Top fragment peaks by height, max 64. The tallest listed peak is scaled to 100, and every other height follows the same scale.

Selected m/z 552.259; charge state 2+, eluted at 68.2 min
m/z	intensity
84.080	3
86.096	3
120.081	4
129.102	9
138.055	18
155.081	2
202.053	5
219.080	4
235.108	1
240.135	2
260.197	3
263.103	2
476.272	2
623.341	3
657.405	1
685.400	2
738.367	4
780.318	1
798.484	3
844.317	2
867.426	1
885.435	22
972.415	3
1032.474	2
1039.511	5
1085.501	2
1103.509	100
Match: AM[+15.9949]FDFSEKL
Estimated probability: 0.99
Chemical formula: C50H74N10O16S
Matched intensity: 76%
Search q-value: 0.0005
Taxon: Homo sapiens
Order taken from the database: S6-E7
Matched peaks: 84.080 -> imm K-NH3 | 86.096 -> imm L/I | 120.081 -> imm F | 155.081 -> b2-CH4SO | 219.080 -> b2 | 260.197 -> y2 | 476.272 -> y4 | 623.341 -> y5 | 738.367 -> y6 | 780.318 -> b7-CH4SO | 844.317 -> b7 | 867.426 -> y7-H2O | 885.435 -> y7 | 972.415 -> b8 | 1032.474 -> y8 | 1103.509 -> precursor

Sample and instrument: The origin of the sample is Homo sapiens. Experimental condition: run type: fraction series; strain: SK-N-MC expressing HLA-A*02:01; material: cells; health: Ewing sarcoma; treatment: untreated; extract: HLA class I peptides (bb7.2 immunoprecipitation); fraction: 9. Protease: none. Mass spectrometer: Orbitrap Fusion.